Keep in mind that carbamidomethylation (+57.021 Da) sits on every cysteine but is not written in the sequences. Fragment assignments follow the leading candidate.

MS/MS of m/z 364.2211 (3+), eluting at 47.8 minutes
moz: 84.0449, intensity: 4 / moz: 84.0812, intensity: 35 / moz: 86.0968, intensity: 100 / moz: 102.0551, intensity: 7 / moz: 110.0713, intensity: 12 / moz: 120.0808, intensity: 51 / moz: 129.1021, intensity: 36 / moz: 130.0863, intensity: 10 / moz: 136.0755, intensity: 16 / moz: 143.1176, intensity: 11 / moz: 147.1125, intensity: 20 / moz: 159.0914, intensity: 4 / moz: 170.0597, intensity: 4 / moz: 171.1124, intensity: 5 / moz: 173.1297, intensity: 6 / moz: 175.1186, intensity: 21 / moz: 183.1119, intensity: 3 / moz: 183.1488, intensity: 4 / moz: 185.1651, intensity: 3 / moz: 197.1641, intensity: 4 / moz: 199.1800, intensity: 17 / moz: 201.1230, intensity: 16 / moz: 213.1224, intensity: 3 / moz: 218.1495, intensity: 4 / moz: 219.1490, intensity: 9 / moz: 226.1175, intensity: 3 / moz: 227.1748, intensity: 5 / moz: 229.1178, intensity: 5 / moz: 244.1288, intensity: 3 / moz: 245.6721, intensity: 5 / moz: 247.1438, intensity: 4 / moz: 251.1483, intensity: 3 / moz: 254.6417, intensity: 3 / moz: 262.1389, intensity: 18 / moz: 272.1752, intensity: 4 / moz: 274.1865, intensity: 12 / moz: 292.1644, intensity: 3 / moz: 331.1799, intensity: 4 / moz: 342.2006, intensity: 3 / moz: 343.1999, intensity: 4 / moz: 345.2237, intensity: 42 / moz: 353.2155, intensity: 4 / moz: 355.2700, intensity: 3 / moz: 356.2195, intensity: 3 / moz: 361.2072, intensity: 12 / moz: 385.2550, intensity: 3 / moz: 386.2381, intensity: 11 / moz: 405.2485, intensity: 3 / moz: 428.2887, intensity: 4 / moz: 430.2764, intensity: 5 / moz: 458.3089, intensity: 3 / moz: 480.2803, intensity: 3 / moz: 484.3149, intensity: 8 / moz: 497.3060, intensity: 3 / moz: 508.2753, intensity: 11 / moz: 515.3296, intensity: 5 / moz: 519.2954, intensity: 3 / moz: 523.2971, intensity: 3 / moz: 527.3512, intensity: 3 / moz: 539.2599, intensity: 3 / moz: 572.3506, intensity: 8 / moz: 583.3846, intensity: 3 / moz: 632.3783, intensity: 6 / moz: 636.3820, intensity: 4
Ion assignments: 147.1125 [y1], 262.1389 [y2], 361.2072 [y3], 508.2753 [y4], 254.6417 [y4²⁺], 355.2700 [b3], 484.3149 [b4], 583.3846 [b5], 129.1021 [y1-H2O], 130.0863 [y1-NH3], 244.1288 [y2-H2O], 343.1999 [y3-H2O], 342.2006 [int. LEV], 356.2195 [int. ILE], 84.0449 [imm. E-H2O], 84.0812 [imm. K-NH3], 86.0968 [imm. L/I], 102.0551 [imm. E], 120.0808 [imm. F]
Candidates, best first: {"KILEVFVDK": 0.90, "DILIKDVFK": 0.10}
Different peptides fit this precursor.
PTMs: none; Precursor mass error: -1.8 ppm; Precursor neutral mass: 1089.641 Da; Stretches of unproven order: K1-L3
Further peaks fit a co-eluting peptide: YKLIGGLAVR (3+, m/z 363.90): 175.1186 [y1], 274.1865 [y2], 292.1644 [b2], 345.2237 [y3], 405.2485 [b3], 458.3089 [y4], 515.3296 [y5], 572.3506 [y6], 632.3783 [b6]

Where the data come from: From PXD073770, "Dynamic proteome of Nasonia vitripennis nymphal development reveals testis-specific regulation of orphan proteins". organism=Nasonia vitripennis. The digest was prepared with trypsin. The spectra were recorded on Q Exactive HF.